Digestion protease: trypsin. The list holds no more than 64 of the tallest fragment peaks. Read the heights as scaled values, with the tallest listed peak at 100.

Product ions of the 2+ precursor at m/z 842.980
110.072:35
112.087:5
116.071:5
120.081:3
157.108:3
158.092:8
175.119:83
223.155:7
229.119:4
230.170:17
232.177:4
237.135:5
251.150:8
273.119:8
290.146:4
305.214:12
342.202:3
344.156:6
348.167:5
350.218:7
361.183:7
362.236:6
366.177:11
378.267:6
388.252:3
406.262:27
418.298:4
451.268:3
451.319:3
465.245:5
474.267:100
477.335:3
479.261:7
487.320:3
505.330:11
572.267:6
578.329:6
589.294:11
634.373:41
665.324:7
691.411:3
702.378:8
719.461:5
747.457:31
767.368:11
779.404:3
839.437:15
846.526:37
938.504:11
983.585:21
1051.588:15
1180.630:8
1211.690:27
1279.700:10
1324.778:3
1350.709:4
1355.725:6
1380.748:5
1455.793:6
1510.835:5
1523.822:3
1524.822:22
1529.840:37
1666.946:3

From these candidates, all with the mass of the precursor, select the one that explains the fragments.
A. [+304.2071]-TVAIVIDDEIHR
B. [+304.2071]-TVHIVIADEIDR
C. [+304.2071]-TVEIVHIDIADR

Answer: C, [+304.2071]-TVEIVHIDIADR.

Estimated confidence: 0.99
Assignments: 110.072 is H immonium | 112.087 is R-NH3 immonium | 157.108 is y_1-H2O | 158.092 is y_1-NH3 | 175.119 is y_1 | 223.155 is internal HI-CO | 229.119 is internal VE | 237.135 is internal VH | 251.150 is internal HI | 273.119 is y_2-NH3 | 290.146 is y_2 | 305.214 is tag ion | 342.202 is internal VEI | 344.156 is y_3-NH3 | 350.218 is internal IVH | 361.183 is y_3 | 366.177 is internal HID | 378.267 is a_1 | 406.262 is b_1 | 465.245 is internal VHID | 474.267 is y_4 | 477.335 is a_2 | 479.261 is internal EIVH | 487.320 is b_2-H2O | 505.330 is b_2 | 572.267 is y_5-NH3 | 589.294 is y_5 | 634.373 is b_3 | 702.378 is y_6 | 719.461 is a_4 | 747.457 is b_4 | 839.437 is y_7 | 846.526 is b_5 | 938.504 is y_8 | 983.585 is b_6 | 1051.588 is y_9 | 1180.630 is y_10 | 1211.690 is b_8 | 1279.700 is y_11 | 1324.778 is b_9 | 1510.835 is b_11